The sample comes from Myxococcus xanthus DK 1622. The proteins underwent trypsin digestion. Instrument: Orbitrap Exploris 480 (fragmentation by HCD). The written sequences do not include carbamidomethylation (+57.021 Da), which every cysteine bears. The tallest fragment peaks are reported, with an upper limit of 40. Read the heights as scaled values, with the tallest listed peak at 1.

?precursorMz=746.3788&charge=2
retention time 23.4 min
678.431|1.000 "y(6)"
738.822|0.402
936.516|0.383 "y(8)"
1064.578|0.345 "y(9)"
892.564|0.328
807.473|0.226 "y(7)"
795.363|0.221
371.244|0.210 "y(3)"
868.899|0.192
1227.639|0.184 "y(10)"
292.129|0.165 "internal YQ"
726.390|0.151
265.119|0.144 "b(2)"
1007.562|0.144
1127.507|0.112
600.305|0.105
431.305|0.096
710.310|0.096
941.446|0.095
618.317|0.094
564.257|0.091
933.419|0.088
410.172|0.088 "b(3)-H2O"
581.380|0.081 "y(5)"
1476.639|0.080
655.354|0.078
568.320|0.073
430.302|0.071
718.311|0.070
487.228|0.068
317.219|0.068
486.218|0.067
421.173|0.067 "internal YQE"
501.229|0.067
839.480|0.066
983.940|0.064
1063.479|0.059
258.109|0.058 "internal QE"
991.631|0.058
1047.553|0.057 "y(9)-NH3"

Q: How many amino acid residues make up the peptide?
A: The peptide has 12 residues.

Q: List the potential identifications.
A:
#1 YTYQEEPPLPVR (99%)
Another precursor seems to contribute: LGTTEFLGYEGEGHEGEGSIR (3+, m/z 746.68): y(6) at 618.317; y(9) at 941.446; y(11) at 1127.507; y(14) at 1476.639